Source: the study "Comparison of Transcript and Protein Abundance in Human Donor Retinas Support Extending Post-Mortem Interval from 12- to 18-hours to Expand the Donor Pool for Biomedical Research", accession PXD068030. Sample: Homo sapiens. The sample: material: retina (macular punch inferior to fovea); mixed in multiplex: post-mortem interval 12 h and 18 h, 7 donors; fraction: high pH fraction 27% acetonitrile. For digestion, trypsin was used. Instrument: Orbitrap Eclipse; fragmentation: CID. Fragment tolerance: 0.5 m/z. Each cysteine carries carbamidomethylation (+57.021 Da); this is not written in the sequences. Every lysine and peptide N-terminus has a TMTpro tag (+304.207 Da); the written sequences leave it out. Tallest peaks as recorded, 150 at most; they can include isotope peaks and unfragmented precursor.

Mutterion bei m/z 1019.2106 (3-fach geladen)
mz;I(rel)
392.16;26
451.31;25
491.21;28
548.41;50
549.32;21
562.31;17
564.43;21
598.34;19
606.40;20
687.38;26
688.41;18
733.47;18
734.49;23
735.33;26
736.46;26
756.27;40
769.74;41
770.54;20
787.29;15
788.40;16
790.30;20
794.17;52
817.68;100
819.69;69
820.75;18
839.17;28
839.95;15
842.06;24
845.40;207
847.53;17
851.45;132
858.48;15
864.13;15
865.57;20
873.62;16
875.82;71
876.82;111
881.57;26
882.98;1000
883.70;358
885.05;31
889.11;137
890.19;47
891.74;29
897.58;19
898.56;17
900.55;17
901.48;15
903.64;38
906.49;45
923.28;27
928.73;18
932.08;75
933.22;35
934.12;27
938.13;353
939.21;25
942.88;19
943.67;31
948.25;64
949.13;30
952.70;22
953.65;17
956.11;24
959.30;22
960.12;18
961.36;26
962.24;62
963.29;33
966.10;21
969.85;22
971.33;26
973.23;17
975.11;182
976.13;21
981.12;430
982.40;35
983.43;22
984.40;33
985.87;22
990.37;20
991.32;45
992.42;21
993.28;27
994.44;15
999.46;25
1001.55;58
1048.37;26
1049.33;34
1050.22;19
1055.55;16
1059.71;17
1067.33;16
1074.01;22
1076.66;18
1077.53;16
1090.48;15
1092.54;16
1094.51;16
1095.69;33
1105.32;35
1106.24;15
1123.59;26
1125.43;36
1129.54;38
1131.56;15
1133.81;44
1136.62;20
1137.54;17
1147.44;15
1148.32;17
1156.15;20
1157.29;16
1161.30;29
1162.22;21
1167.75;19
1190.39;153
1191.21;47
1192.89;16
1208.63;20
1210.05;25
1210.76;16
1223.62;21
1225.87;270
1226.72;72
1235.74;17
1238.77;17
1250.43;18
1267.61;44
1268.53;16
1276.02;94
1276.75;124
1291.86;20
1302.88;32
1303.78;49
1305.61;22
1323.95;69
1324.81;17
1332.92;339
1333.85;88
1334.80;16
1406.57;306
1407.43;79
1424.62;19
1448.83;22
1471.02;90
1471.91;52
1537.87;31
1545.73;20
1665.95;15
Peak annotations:
mz,ion
392.16,y3+
606.40,y5+
961.36,y10+
1305.61,y13+
1225.87,b18++
1276.02,b19++
1332.92,b20++
1406.57,b21++
1471.02,b22++
1190.39,b17++ or y12+
Best candidate: TKPMLETEVLDNDGGGLATIFEP
Assignment confidence: 0.99
Formula: C123[13C]14H221N27[15N]4O44S; Monoisotopic mass: 3054.6080 Da; Error: +0.6 ppm; Bonds covered: 7 of 22; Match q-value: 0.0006; Source protein: Exportin-5 (XPO5, Q9HAV4); Position in protein: 1182-1204; Precursor neutral mass: 3054.610 Da; Order taken from the database: T1-L10, D11-D13, G14-A18